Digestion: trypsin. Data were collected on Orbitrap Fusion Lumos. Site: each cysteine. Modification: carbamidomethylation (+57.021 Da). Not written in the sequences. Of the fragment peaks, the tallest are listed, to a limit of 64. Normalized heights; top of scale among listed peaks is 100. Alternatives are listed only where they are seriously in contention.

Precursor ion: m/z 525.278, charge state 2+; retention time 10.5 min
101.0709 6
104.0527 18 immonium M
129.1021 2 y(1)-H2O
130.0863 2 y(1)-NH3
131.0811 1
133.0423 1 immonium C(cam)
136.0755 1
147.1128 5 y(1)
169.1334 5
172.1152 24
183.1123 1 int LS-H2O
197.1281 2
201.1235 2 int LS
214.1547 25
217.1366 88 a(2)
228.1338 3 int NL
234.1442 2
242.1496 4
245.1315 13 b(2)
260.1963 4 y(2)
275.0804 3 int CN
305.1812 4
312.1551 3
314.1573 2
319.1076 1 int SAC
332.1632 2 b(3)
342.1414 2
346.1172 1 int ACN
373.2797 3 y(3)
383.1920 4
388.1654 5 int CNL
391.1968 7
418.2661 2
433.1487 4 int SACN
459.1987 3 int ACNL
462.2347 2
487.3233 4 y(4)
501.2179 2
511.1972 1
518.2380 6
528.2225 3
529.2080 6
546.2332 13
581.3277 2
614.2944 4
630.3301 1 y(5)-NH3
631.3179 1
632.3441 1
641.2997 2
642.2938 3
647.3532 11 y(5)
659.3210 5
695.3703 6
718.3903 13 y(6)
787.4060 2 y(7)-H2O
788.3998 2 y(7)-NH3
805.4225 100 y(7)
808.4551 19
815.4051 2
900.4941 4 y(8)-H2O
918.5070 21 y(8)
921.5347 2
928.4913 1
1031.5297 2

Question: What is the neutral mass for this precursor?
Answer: Take the m/z, subtract 1.00728, multiply what remains by 2, and you get 1048.541 Da.

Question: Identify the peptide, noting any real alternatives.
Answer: {"MLSACNLLK": "very strong"}

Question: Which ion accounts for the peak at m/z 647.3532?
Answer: m/z 647.3532 is y(5): the last 5 residues (CNLLK), charge 1+.

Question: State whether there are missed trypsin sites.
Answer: None were missed.

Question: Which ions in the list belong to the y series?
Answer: y1, y2, y3, y4, y5, y6, y7 and y8.

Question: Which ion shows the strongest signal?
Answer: The peak at m/z 805.4225 is assigned to y(7), which represents the last 7 residues (SACNLLK), charge 1+.